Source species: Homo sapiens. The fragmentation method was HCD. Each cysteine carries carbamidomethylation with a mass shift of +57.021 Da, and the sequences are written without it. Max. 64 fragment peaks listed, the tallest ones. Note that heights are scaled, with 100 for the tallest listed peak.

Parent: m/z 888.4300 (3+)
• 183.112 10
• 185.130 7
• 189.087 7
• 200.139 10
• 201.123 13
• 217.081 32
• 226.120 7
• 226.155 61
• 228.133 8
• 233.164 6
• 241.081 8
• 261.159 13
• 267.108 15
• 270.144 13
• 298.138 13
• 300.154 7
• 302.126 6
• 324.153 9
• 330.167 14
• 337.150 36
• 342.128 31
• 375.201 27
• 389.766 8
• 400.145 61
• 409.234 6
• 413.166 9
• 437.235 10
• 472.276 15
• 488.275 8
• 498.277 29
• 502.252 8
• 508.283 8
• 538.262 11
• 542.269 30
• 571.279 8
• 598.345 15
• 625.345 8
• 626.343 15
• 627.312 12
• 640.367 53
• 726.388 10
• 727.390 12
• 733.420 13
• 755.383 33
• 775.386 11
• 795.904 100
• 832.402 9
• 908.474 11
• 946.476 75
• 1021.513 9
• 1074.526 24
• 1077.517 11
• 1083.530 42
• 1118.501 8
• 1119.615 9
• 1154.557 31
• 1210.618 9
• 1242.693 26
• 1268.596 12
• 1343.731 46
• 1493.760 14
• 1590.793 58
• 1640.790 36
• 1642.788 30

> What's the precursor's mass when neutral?
Subtract 1.00728 from the m/z and multiply the result by 3: 2662.268 Da.

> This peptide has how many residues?
24 residues in total.

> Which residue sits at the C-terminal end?
Arginine (R)

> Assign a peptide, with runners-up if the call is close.
* TDIADDGCPKPPEIAHGYVEHSVR [90%]

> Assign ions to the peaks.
{"y4": 498.277, "y5": 627.312, "y6": 726.388, "y8": 946.476, "y9": 1083.530, "y9^2": 542.269, "y10": 1154.557, "y13": 1493.760, "y14": 1590.793, "y14^2": 795.904, "y16^2": 908.474, "y19^2": 1074.526, "b2": 217.081, "b3": 330.167, "a2": 189.087, "internal-DIA": 300.154, "internal-PPE": 324.153, "internal-PPEI": 437.235}

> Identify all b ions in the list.
b2 and b3.

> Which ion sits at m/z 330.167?
The ion observed at m/z 330.167 is b3. It represents the first 3 residues (TDI), charge 1+.

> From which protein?
Haptoglobin (HP, P00738), residues 26 to 49.

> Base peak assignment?
Ion y14^2 is the peak at m/z 795.904: the last 14 residues (PPEIAHGYVEHSVR), charge 2+.